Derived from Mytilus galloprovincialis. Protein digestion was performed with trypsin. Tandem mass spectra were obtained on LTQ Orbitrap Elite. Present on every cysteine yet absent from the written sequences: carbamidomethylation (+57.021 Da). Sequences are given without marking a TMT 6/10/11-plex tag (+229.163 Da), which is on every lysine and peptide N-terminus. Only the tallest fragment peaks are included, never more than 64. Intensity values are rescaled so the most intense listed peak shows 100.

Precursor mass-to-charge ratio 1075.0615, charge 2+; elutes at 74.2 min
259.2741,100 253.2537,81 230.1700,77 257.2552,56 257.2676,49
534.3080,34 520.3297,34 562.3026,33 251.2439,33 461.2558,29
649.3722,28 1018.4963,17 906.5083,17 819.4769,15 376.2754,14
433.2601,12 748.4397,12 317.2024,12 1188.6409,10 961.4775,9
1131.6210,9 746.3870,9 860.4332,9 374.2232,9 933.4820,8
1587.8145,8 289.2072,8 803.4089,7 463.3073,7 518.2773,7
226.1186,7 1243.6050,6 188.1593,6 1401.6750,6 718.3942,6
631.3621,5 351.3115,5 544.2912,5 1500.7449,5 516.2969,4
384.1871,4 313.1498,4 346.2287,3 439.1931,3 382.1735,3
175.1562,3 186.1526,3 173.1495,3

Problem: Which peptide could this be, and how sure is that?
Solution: SGSTPSGGTGPQSAVEGSK
Posterior probability: 0.99

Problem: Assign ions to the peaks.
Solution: y1 (376.28), y2 (463.31), y3 (520.33), y4 (649.37), y5 (748.44), y6 (819.48), y7 (906.51), y9 (1131.62), y10 (1188.64), y15 (1587.81), b1 (317.20), b2 (374.22), b3 (461.26), b4 (562.30), b6 (746.39), b7 (803.41), b8 (860.43), b9 (961.48), b10 (1018.50), b12 (1243.61), b14 (1401.68), b15 (1500.74), y4-H2O (631.36), b4-H2O (544.29), a1 (289.21), a2 (346.23), a3 (433.26), a4 (534.31), a6 (718.39), a9 (933.48), internal-PQ (226.12), internal-PQS (313.15), internal-TGPQ (384.19), cleaved tag (230.17)

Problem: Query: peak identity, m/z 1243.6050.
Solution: m/z 1243.6050: b12, the first 12 residues (SGSTPSGGTGPQ), charge 1+.

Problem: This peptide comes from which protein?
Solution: Uncharacterized protein (MGAL_10B013252, A0A8B6GPB5), residues 185 to 203.